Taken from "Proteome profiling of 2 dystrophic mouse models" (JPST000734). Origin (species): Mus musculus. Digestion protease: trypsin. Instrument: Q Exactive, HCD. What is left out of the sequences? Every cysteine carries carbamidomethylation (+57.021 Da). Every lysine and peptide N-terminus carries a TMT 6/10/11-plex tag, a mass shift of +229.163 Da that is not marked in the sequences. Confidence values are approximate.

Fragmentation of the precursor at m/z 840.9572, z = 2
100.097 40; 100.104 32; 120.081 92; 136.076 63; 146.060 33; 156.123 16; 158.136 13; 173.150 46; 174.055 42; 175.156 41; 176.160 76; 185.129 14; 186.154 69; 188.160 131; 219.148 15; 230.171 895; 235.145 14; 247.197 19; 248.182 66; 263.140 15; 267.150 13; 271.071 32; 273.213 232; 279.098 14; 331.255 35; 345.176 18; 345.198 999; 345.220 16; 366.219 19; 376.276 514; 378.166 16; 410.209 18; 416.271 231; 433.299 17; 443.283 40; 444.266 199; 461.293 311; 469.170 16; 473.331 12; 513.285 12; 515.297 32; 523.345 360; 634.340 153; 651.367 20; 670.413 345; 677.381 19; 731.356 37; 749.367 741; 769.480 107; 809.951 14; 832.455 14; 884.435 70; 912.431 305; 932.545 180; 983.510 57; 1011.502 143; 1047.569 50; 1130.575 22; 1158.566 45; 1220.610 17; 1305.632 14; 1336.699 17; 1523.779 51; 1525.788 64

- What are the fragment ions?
  * 376.276 = y1
* 523.345 = y2
* 670.413 = y3
* 769.480 = y4
* 932.545 = y5
* 1047.569 = y6
* 345.198 = b1
* 444.266 = b2
* 634.340 = b3
* 749.367 = b4
* 912.431 = b5
* 1011.502 = b6
* 1158.566 = b7
* 1305.632 = b8
* 1220.610 = y7-NH3
* 731.356 = b4-H2O
* 416.271 = a2
* 884.435 = a5
* 983.510 = a6
* 1130.575 = a7
* 235.145 = int(YV-CO)
* 263.140 = int(YV)
* 279.098 = int(DY)
* 378.166 = int(DYV)
* 410.209 = int(YVF)
* 469.170 = int(W[Trp->Kynurenin]DY)
* 120.081 = Imm-F
* 136.076 = Imm-Y
* 230.171 = whole tag

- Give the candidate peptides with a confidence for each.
  DVW[Trp->Kynurenin]DYVFFK (prob. 90%)